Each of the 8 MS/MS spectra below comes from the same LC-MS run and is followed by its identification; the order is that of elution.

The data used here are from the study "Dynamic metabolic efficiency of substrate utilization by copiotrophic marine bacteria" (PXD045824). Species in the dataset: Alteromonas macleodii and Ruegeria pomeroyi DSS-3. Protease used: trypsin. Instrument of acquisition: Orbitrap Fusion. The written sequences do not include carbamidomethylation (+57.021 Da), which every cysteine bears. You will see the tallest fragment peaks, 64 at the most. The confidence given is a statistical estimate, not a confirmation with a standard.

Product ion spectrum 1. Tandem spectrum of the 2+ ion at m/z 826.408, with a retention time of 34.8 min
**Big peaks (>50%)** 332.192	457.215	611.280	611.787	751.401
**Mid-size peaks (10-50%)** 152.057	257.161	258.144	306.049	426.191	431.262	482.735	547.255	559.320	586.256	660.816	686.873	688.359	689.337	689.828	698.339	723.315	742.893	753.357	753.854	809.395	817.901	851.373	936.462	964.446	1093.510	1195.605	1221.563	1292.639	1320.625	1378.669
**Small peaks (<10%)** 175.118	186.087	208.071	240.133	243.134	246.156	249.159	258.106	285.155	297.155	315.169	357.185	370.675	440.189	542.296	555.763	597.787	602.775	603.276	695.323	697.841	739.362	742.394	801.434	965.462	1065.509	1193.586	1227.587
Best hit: RANDEHQIEQVGQK
Chance of being right: 99%
Close rivals: -
Modified residues: none
Theoretical neutral mass: 1650.8074 Da
Organism: Ruegeria pomeroyi
Annotated peaks:
| m/z | ion |
|---|---|
| 186.09 | int(AN) |
| 243.13 | int(IE) |
| 257.16 | y(2)-H2O |
| 258.11 | int(EQ) |
| 258.14 | y(2)-NH3 |
| 285.16 | int(QVG) |
| 315.17 | y(3)-NH3 |
| 332.19 | y(3) |
| 426.19 | b(7)++ |
| 431.26 | y(4) |
| 440.19 | b(4)-NH3 |
| 457.22 | b(4) |
| 482.74 | b(8)++ |
| 542.30 | y(5)-NH3 |
| 547.26 | b(9)++ |
| 559.32 | y(5) |
| 586.26 | b(5) |
| 602.78 | b(10)-NH3++ |
| 603.28 | b(10)-NH3++ isotope |
| 611.28 | b(10)++ |
| 611.79 | b(10)++ isotope |
| 660.82 | b(11)++ |
| 688.36 | y(6) |
| 689.34 | b(12)++ |
| 695.32 | a(6) |
| 723.32 | b(6) |
| 739.36 | y(13)-H2O++ |
| 753.36 | b(13)++ |
| 753.85 | b(13)++ isotope |
| 801.43 | y(7) |
| 817.90 | p-NH3++ |
| 851.37 | b(7) |
| 936.46 | a(8) |
| 964.45 | b(8) |
| 1065.51 | a(9) |
| 1093.51 | b(9) |
| 1195.61 | y(10) |
| 1221.56 | b(10) |
| 1292.64 | a(11) |
| 1320.63 | b(11) |

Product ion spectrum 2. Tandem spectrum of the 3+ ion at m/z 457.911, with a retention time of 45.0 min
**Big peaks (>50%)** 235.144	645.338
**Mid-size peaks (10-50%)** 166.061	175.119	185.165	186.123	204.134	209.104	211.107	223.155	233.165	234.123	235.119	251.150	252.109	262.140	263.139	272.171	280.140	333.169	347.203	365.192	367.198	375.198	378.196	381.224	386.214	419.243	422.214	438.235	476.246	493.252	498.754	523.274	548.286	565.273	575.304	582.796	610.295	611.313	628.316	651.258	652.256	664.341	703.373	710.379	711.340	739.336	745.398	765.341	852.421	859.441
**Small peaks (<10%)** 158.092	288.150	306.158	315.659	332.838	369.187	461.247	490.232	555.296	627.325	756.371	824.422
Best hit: YVIHNVAHAYGK
Chance of being right: 99%
Close rivals: -
Modified residues: none
Theoretical neutral mass: 1370.7095 Da
Organism: Ruegeria pomeroyi
Annotated peaks:
| m/z | ion |
|---|---|
| 186.12 | y(2)-H2O |
| 204.13 | y(2) |
| 211.11 | y(4)-NH3++ |
| 235.14 | a(2) |
| 263.14 | b(2) |
| 280.14 | int(AHA) |
| 288.15 | y(5)++ |
| 332.84 | y(9)+++ |
| 333.17 | y(9)+++ isotope |
| 365.19 | int(IHN) |
| 367.20 | y(3) |
| 422.21 | int(HNVA) |
| 438.24 | y(4) |
| 498.75 | y(9)++ |
| 555.30 | y(10)++ |
| 610.30 | b(5)-NH3 |
| 627.33 | b(5) |
| 745.40 | y(7) |
| 859.44 | y(8) |
Apparently also in the isolation window: AHGIDAVVTEPHK (3+), giving b(2) 209.10, y(3) 381.22, b(6) 565.27, y(5) 611.31, b(7) 664.34, y(6) 710.38

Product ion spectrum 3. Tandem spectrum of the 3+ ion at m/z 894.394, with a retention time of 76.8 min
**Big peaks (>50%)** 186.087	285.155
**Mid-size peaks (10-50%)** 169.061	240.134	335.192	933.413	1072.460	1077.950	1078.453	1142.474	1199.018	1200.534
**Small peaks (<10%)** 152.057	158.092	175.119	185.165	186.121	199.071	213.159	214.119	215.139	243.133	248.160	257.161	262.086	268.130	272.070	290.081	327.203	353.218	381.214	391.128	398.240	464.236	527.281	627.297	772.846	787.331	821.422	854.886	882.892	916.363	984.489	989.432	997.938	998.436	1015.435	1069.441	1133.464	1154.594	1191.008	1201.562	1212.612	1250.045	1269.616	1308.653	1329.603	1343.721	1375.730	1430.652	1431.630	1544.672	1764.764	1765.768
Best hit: ANVLECETGYNTEKGVECYESTK
Chance of being right: 99%
Close rivals: -
Modified residues: only the fixed ones
Theoretical neutral mass: 2680.1633 Da
Organism: Ruegeria pomeroyi
Annotated peaks:
| m/z | ion |
|---|---|
| 158.09 | a(2) |
| 169.06 | b(2)-NH3 |
| 185.17 | int(VL-CO) |
| 186.09 | b(2) |
| 213.16 | int(VL) |
| 214.12 | int(NV) |
| 215.14 | int(LE-CO) |
| 243.13 | int(LE) |
| 248.16 | y(2) |
| 257.16 | a(3) |
| 262.09 | int(EC-CO) |
| 268.13 | b(3)-NH3 |
| 272.07 | int(EC-H2O) |
| 285.16 | b(3) |
| 290.08 | int(EC) |
| 327.20 | int(NVL) |
| 335.19 | y(3) |
| 381.21 | b(4)-NH3 |
| 391.13 | int(CET) |
| 398.24 | b(4) |
| 464.24 | y(4) |
| 527.28 | b(5) |
| 627.30 | y(5) |
| 772.85 | y(13)++ |
| 787.33 | y(6) |
| 882.89 | y(15)++ |
| 916.36 | y(7) |
| 933.41 | y(16)++ |
| 989.43 | y(17)-NH3++ |
| 997.94 | y(17)++ |
| 998.44 | y(17)++ isotope |
| 1015.44 | y(8) |
| 1069.44 | y(18)-NH3++ |
| 1072.46 | y(9) |
| 1077.95 | y(18)++ |
| 1078.45 | y(18)++ isotope |
| 1133.46 | y(19)-H2O++ |
| 1142.47 | y(19)++ |
| 1199.02 | y(20)++ |
| 1200.53 | y(10) |
| 1329.60 | y(11) |
| 1430.65 | y(12) |
| 1544.67 | y(13) |
| 1764.76 | y(15) |
| 1765.77 | y(15) isotope |

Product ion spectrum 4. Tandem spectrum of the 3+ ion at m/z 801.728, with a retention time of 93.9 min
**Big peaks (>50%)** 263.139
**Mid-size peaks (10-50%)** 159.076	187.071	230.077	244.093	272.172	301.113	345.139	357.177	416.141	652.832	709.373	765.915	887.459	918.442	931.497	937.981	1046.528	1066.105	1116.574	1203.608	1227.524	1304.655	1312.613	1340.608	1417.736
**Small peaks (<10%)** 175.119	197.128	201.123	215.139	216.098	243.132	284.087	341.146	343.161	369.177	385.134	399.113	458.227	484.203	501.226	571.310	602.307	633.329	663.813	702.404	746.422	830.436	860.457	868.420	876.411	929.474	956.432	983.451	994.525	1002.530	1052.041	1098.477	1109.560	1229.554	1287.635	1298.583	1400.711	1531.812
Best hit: DANDLTNELLTSNAANLRESNK
Chance of being right: 99%
Close rivals: -
Modified residues: none
Theoretical neutral mass: 2402.1674 Da
Organism: Ruegeria pomeroyi
Annotated peaks:
| m/z | ion |
|---|---|
| 159.08 | a(2) |
| 187.07 | b(2) |
| 284.09 | b(3)-NH3 |
| 301.11 | b(3) |
| 343.16 | int(NDL) |
| 345.14 | int(TNE) |
| 357.18 | int(NEL) |
| 399.11 | b(4)-NH3 |
| 416.14 | b(4) |
| 458.23 | int(LTNE) |
| 602.31 | y(11)++ |
| 633.33 | y(5) |
| 652.83 | y(12)++ |
| 709.37 | y(13)++ |
| 765.92 | y(14)++ |
| 830.44 | y(15)++ |
| 860.46 | y(7) |
| 887.46 | y(16)++ |
| 929.47 | y(17)-NH3++ |
| 931.50 | y(8) |
| 937.98 | y(17)++ |
| 994.53 | y(18)++ |
| 1002.53 | y(9) |
| 1052.04 | y(19)++ |
| 1116.57 | y(10) |
| 1203.61 | y(11) |
| 1287.64 | y(12)-NH3 |
| 1304.66 | y(12) |
| 1400.71 | y(13)-NH3 |
| 1417.74 | y(13) |
Apparently also in the isolation window: GRGPASGGIDDDEIPF (2+), giving y(2) 263.14, b(11) 983.45, b(12) 1098.48, b(13) 1227.52, b(14) 1340.61

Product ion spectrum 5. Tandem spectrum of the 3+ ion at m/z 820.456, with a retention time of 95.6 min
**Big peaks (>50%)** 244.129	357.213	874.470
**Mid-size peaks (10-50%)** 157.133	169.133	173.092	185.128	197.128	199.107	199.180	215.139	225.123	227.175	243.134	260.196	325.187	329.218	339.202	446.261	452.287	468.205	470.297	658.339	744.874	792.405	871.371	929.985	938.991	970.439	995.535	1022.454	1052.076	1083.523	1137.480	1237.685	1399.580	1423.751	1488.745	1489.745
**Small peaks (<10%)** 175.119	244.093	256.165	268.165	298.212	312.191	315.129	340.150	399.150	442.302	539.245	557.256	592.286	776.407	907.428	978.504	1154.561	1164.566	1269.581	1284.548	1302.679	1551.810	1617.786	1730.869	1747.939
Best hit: TAAILIEPVQGEGGIRPVPDADLK
Chance of being right: 99%
Close rivals: -
Modified residues: none
Theoretical neutral mass: 2458.3431 Da
Organism: Ruegeria pomeroyi
Annotated peaks:
| m/z | ion |
|---|---|
| 157.13 | int(AI-CO) |
| 169.13 | int(PV-CO) |
| 173.09 | b(2) |
| 185.13 | int(AI) |
| 197.13 | int(PV) |
| 199.18 | int(IL-CO) |
| 227.18 | int(IL) |
| 244.09 | int(GEG) |
| 244.13 | b(3) |
| 256.17 | int(AAI) |
| 260.20 | y(2) |
| 298.21 | int(AIL) |
| 315.13 | int(QGE) |
| 325.19 | int(PVQ) |
| 329.22 | a(4) |
| 339.20 | b(4)-H2O |
| 357.21 | b(4) |
| 399.15 | int(PDAD) |
| 442.30 | a(5) |
| 446.26 | y(4) |
| 452.29 | b(5)-H2O |
| 470.30 | b(5) |
| 658.34 | y(6) |
| 776.41 | y(15)++ |
| 874.47 | y(17)++ |
| 929.99 | y(18)-H2O++ |
| 938.99 | y(18)++ |
| 995.54 | y(19)++ |
| 1052.08 | y(20)++ |
| 1237.69 | y(12) |
| 1423.75 | y(14) |
| 1551.81 | y(15) |
| 1747.94 | y(17) |
Apparently also in the isolation window: ELGADAIVGSFCGTSR (2+), giving y(1) 175.12, b(2) 243.13, b(6) 557.26, y(8) 871.37, y(9) 970.44, y(10) 1083.52, y(11) 1154.56, y(12) 1269.58

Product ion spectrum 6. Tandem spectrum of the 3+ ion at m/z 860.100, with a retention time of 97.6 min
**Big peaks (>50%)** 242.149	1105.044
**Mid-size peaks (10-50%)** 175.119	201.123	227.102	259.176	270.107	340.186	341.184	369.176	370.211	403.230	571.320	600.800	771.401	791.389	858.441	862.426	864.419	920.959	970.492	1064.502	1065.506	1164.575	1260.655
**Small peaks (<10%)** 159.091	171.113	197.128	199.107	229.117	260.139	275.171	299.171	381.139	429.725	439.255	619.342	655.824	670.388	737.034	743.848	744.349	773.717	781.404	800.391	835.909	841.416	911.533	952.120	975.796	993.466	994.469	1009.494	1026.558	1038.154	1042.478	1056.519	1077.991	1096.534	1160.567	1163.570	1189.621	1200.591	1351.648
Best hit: AGLQPGDVLGAINGDQVDSPRDVER
Chance of being right: 99%
Close rivals: -
Modified residues: none
Theoretical neutral mass: 2577.2783 Da
Organism: Ruegeria pomeroyi
Annotated peaks:
| m/z | ion |
|---|---|
| 171.11 | int(GL) |
| 175.12 | y(1) |
| 201.12 | int(VE-CO) |
| 229.12 | int(VE) |
| 242.15 | b(3) |
| 270.11 | int(PGD) |
| 299.17 | int(GLQ) |
| 369.18 | int(PGDV) |
| 370.21 | b(4) |
| 403.23 | y(3) |
| 429.73 | y(7)++ |
| 600.80 | y(10)++ |
| 743.85 | y(13)++ |
| 744.35 | y(13)++ isotope |
| 791.39 | y(14)-H2O++ |
| 800.39 | y(14)++ |
| 835.91 | y(15)++ |
| 841.42 | y(7)-NH3 |
| 858.44 | y(7) |
| 864.42 | y(16)++ |
| 920.96 | y(17)++ |
| 970.49 | y(18)++ |
| 1056.52 | y(20)++ |
| 1096.53 | y(21)-NH3++ |
| 1105.04 | y(21)++ |
| 1160.57 | y(22)-NH3++ |
| 1189.62 | b(13)-NH3 |
| 1200.59 | y(10) |
Apparently also in the isolation window: TGPGFAYDQIVPAVER (2+), giving y(5) 571.32, y(6) 670.39, y(8) 911.53, y(9) 1026.56, y(11) 1260.66

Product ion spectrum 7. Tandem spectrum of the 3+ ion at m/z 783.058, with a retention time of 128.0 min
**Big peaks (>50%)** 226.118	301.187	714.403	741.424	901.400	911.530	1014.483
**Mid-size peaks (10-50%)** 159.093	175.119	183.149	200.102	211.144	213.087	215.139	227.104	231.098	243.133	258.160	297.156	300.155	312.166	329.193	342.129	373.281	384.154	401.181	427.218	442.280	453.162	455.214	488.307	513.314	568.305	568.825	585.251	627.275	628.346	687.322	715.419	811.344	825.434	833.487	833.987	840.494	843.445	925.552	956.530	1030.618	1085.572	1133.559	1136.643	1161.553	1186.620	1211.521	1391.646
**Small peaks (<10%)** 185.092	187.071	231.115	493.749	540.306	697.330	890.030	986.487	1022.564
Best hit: ASDERGVGELFTELEPEDLLK
Chance of being right: 90%
Close rivals: -
Modified residues: none
Theoretical neutral mass: 2346.1591 Da
Organism: Ruegeria pomeroyi
Annotated peaks:
| m/z | ion |
|---|---|
| 300.16 | int(GEL) |
| 342.13 | int(PED) |
| 373.28 | y(3) |
| 455.21 | int(PEDL) |
| 488.31 | y(4) |
| 687.32 | b(13)-H2O++ |
| 697.33 | b(7)-H2O |
| 714.40 | y(6) |
| 825.43 | y(7)-H2O |
| 843.45 | y(7) |
| 901.40 | b(9) |
| 956.53 | y(8) |
| 986.49 | a(10) |
| 1014.48 | b(10) |
| 1085.57 | y(9) |
| 1133.56 | a(11) |
| 1161.55 | b(11) |
| 1186.62 | y(10) |
| 1391.65 | b(13) |
Apparently also in the isolation window: WVDPEPDGSLDPQAVLDAIGPR (3+), giving y(1) 175.12, y(3) 329.19, b(3) 401.18, y(4) 442.28, y(5) 513.31, b(5) 627.28, y(7) 741.42, y(8) 840.49, y(9) 911.53, y(11) 1136.64, b(11) 1211.52

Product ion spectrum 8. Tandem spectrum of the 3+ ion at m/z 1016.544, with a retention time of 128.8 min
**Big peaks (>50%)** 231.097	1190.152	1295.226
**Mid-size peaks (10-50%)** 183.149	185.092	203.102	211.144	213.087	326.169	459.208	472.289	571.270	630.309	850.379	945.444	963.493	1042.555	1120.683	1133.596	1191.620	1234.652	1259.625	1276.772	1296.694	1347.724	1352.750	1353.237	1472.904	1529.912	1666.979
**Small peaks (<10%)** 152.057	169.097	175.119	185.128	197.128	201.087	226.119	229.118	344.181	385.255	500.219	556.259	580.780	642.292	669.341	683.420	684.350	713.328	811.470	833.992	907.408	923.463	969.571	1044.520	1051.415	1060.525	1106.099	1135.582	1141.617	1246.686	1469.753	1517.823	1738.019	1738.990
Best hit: TEIDPLPAMAEAAAHGPVGVPVIQGAGLPLR
Chance of being right: 90%
Close rivals: -
Modified residues: none
Theoretical neutral mass: 3046.6274 Da
Organism: Ruegeria pomeroyi
Annotated peaks:
| m/z | ion |
|---|---|
| 169.10 | int(PA) |
| 175.12 | y(1) |
| 183.15 | int(PL-CO) |
| 197.13 | int(PV) |
| 201.09 | int(AE) |
| 203.10 | a(2) |
| 211.14 | int(PL) |
| 213.09 | b(2)-H2O |
| 229.12 | int(ID) |
| 231.10 | b(2) |
| 326.17 | b(3)-H2O |
| 344.18 | b(3) |
| 385.26 | y(3) |
| 459.21 | b(4) |
| 500.22 | int(PAMAE) |
| 556.26 | b(5) |
| 669.34 | b(6) |
| 683.42 | y(7) |
| 811.47 | y(8) |
| 833.99 | y(17)++ |
| 1106.10 | y(23)++ |
| 1120.68 | y(11) |
| 1141.62 | y(24)++ |
| 1190.15 | y(25)++ |
| 1246.69 | y(26)++ |
| 1276.77 | y(13) |
| 1295.23 | y(27)++ |
| 1352.75 | y(28)++ |
| 1472.90 | y(15) |
| 1529.91 | y(16) |
| 1666.98 | y(17) |
| 1738.02 | y(18) |